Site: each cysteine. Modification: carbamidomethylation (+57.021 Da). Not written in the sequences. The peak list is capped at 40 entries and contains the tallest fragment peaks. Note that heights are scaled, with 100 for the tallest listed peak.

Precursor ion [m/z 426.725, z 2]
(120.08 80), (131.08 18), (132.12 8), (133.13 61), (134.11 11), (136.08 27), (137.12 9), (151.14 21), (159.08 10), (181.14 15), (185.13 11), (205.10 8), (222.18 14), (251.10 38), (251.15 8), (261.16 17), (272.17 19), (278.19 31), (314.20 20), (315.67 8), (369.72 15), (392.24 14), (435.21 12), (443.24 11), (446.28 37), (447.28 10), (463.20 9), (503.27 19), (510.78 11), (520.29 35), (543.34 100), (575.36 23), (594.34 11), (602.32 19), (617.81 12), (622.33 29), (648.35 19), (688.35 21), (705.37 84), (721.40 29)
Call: FGQQNPR(+6)
Probability: 0.99
Other possibilities: none
Theoretical neutral mass: 851.4345 Da
Bonds covered: 6 of 6
Protein match: Zinc finger CCCH domain-containing protein 15 (ZC3H15, Q8WU90)
Stretches of unproven order: none
Explained peaks:
imm F: 120.08
y1: 181.14
b2: 205.10
y2-NH3: 261.16
y2: 278.19
y3: 392.24
y4-NH3: 503.27
y4: 520.29
y5: 648.35
y6-NH3: 688.35
y6: 705.37

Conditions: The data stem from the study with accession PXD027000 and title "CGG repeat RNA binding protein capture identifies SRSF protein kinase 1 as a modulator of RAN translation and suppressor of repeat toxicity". Sample: Homo sapiens. Recorded for this sample: strain: HEK293T; material: cells; extract: FLAG pull-down of PP7-tagged RNA. Digest: trypsin. Peptides were fragmented with HCD and the spectra were recorded on Orbitrap Fusion.